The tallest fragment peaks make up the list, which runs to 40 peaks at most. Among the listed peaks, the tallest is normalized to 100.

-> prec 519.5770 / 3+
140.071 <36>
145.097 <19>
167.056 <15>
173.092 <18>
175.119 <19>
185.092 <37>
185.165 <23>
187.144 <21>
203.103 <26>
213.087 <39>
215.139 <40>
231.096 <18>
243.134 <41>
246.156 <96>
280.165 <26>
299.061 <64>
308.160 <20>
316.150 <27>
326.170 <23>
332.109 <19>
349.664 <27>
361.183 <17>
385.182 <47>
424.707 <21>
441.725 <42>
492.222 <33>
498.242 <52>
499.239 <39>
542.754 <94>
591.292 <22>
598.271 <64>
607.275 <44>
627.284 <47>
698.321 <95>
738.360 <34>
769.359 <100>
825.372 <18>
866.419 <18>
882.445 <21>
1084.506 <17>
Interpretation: ETLESDLAAEHDAR (confidence 99%)
Mods: none
Molecular formula: C63H101N19O27
Precursor error: -1.4 ppm
Share of listed intensity explained: 73%
Order taken from the database: E1-T2
Peak annotations: y7 = 769.359; y2 = 246.156; y6 = 698.321; y10 2+ = 542.754; y11-H2O 2+ = 598.271; y4 = 498.242; y7 2+ = 385.182; y5 = 627.284; y11 2+ = 607.275; y8 2+ = 441.725; internal LE = 243.134; internal TL = 215.139; y9 2+ = 499.239; b2-H2O = 213.087; internal SDL = 316.150; y6 2+ = 349.664; a2 = 203.103; b3-H2O = 326.170; y8 = 882.445; internal TL-CO = 187.144; internal ESD = 332.109; y1 = 175.119; b2 = 231.096; y10 = 1084.506; y3 = 361.183
Likely also present: TAQFVGMER (2+, m/z 519.75): b2 = 173.092; y4 = 492.222; y5 = 591.292; y6 = 738.360; y7 = 866.419

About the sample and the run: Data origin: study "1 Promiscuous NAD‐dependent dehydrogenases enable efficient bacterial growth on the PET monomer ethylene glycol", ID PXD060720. The sample derives from Paracoccus denitrificans SD1. Recorded for this sample: material: cells. Peptides were generated by digestion with trypsin. How were the spectra acquired? On Orbitrap Exploris 480, using HCD.